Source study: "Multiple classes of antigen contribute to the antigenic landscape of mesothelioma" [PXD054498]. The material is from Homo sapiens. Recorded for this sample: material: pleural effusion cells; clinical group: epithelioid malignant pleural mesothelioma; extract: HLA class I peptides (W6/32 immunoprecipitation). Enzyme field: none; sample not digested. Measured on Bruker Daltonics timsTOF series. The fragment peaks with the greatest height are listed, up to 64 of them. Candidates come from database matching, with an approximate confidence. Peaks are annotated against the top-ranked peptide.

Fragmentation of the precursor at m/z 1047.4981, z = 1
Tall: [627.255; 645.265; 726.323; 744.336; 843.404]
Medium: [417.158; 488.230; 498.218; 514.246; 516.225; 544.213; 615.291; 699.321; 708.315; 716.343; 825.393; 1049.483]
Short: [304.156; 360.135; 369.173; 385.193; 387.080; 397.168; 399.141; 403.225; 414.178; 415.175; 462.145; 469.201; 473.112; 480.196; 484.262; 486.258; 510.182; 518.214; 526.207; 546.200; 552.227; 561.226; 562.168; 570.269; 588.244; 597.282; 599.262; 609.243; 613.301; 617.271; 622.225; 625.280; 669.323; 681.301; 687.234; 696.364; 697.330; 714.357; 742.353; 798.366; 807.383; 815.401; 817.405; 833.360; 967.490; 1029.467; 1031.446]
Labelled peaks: 304.156 -> y2, 360.135 -> b3, 399.141 -> b4-H2O, 403.225 -> y3, 415.175 -> internal EEGV, 417.158 -> b4, 488.230 -> a5, 498.218 -> b5-H2O, 516.225 -> b5, 617.271 -> a6, 627.255 -> b6-H2O, 645.265 -> b6, 716.343 -> a7, 726.323 -> b7-H2O, 744.336 -> b7, 815.401 -> a8, 817.405 -> y7, 825.393 -> b8-H2O, 843.404 -> b8, 1029.467 -> p-H2O
Interpretation: TEEGVEVVW
Estimated confidence: very high, 99%
Elemental formula: C47H70N10O17 | Calculated mass: 1046.4920 Da | Backbone bonds with an ion: 7 of 8 | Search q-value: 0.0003 | Measured neutral mass: 1046.491 Da | Stretches of unproven order: T1-E2